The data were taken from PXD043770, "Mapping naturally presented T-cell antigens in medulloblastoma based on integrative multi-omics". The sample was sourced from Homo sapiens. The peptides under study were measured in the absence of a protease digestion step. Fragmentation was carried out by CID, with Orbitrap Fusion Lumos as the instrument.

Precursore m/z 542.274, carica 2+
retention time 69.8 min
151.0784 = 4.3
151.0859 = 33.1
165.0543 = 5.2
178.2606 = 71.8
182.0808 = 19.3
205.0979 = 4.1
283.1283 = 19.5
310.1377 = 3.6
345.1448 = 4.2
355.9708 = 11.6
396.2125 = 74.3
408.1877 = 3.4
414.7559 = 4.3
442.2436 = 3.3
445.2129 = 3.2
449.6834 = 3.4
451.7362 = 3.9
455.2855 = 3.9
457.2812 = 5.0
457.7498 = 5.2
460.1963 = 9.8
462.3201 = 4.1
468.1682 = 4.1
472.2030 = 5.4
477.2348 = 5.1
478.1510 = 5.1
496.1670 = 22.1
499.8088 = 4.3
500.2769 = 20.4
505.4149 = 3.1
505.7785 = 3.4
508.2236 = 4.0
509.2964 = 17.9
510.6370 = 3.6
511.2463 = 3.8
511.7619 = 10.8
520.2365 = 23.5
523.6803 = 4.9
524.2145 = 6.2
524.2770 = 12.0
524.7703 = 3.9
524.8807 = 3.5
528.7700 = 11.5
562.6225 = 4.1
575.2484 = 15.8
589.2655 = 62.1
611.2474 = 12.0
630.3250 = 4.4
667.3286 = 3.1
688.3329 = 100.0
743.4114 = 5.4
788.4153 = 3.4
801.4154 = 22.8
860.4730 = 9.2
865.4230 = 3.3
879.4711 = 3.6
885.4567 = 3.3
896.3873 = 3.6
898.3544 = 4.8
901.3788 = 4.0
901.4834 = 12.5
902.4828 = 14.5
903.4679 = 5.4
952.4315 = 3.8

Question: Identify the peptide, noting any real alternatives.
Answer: MESNLIITY (probable, 95%)

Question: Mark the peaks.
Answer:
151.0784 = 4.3 [?]
151.0859 = 33.1 [?]
165.0543 = 5.2 [?]
178.2606 = 71.8 [?]
182.0808 = 19.3 [y1]
205.0979 = 4.1 [?]
283.1283 = 19.5 [y2]
310.1377 = 3.6 [?]
345.1448 = 4.2 [?]
355.9708 = 11.6 [?]
396.2125 = 74.3 [y3]
408.1877 = 3.4 [?]
414.7559 = 4.3 [?]
442.2436 = 3.3 [?]
445.2129 = 3.2 [?]
449.6834 = 3.4 [?]
451.7362 = 3.9 [?]
455.2855 = 3.9 [?]
457.2812 = 5.0 [?]
457.7498 = 5.2 [?]
460.1963 = 9.8 [?]
462.3201 = 4.1 [?]
468.1682 = 4.1 [?]
472.2030 = 5.4 [?]
477.2348 = 5.1 [?]
478.1510 = 5.1 [?]
496.1670 = 22.1 [?]
499.8088 = 4.3 [?]
500.2769 = 20.4 [?]
505.4149 = 3.1 [?]
505.7785 = 3.4 [?]
508.2236 = 4.0 [?]
509.2964 = 17.9 [y4]
510.6370 = 3.6 [?]
511.2463 = 3.8 [?]
511.7619 = 10.8 [?]
520.2365 = 23.5 [?]
523.6803 = 4.9 [?]
524.2145 = 6.2 [?]
524.2770 = 12.0 [?]
524.7703 = 3.9 [?]
524.8807 = 3.5 [?]
528.7700 = 11.5 [?]
562.6225 = 4.1 [?]
575.2484 = 15.8 [b5]
589.2655 = 62.1 [?]
611.2474 = 12.0 [?]
630.3250 = 4.4 [?]
667.3286 = 3.1 [?]
688.3329 = 100.0 [b6]
743.4114 = 5.4 [?]
788.4153 = 3.4 [?]
801.4154 = 22.8 [b7]
860.4730 = 9.2 [?]
865.4230 = 3.3 [?]
879.4711 = 3.6 [?]
885.4567 = 3.3 [?]
896.3873 = 3.6 [?]
898.3544 = 4.8 [?]
901.3788 = 4.0 [?]
901.4834 = 12.5 [?]
902.4828 = 14.5 [?]
903.4679 = 5.4 [?]
952.4315 = 3.8 [?]

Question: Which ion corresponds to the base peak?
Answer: The signal at m/z 688.3329 corresponds to b6, namely the first 6 residues (MESNLI), charge 1+.